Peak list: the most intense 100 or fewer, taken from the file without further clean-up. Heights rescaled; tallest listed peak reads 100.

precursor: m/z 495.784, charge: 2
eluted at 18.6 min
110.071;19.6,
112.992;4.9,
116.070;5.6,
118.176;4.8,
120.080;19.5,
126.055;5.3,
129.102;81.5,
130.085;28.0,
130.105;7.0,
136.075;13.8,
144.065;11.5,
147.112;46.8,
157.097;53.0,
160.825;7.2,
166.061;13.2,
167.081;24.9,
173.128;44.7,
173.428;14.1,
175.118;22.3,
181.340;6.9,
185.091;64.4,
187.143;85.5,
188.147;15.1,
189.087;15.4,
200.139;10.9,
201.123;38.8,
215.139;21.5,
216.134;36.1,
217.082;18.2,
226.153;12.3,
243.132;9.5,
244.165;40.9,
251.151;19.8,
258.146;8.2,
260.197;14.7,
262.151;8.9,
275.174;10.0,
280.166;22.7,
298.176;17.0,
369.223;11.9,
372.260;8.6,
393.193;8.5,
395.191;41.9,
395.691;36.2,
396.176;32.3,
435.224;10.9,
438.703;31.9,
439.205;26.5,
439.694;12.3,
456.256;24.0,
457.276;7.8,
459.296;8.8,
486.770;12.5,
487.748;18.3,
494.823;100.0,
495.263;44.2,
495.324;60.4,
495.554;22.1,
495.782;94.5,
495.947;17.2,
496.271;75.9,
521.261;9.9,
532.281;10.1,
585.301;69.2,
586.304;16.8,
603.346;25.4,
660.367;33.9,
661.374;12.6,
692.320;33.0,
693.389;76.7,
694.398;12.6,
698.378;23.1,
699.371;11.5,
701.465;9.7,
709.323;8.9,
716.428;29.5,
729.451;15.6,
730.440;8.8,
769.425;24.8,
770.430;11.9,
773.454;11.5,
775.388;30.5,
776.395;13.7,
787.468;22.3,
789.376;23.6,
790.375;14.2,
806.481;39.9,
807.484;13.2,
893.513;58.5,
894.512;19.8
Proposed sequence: PSISFSKPK, probability 0.99
Chemical formula: C46H75N11O13
Share of listed intensity explained: 34%
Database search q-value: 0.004
Source protein: Nucleolar protein 56 (NOP56, O00567)
Location: 499-507
Termini: one end was not made by the enzyme
Fragment matches: 120.080 (imm. F), 129.102 (y1-H2O), 130.085 (y1-NH3), 130.105 (y1-H2O M+1), 147.112 (y1), 157.097 (a2), 167.081 (b2-H2O), 185.091 (b2), 226.153 (y2-H2O), 244.165 (y2), 280.166 (b3-H2O), 298.176 (b3), 372.260 (y3), 435.224 (SISF internal), 459.296 (y4), 486.770 (prec-H2O^2), 495.782 (prec^2), 532.281 (b5), 693.389 (y6), 694.398 (y6 M+1), 806.481 (y7), 807.484 (y7 M+1), 893.513 (y8), 894.512 (y8 M+1)

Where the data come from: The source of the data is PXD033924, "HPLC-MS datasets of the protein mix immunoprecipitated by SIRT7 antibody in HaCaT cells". organism=Homo sapiens. The sample: strain: HaCaT; material: keratinocyte cell lysate; medium: DMEM with 10% fetal bovine serum. For digestion, trypsin was used. Tandem mass spectra were obtained on Orbitrap Fusion by means of HCD fragmentation.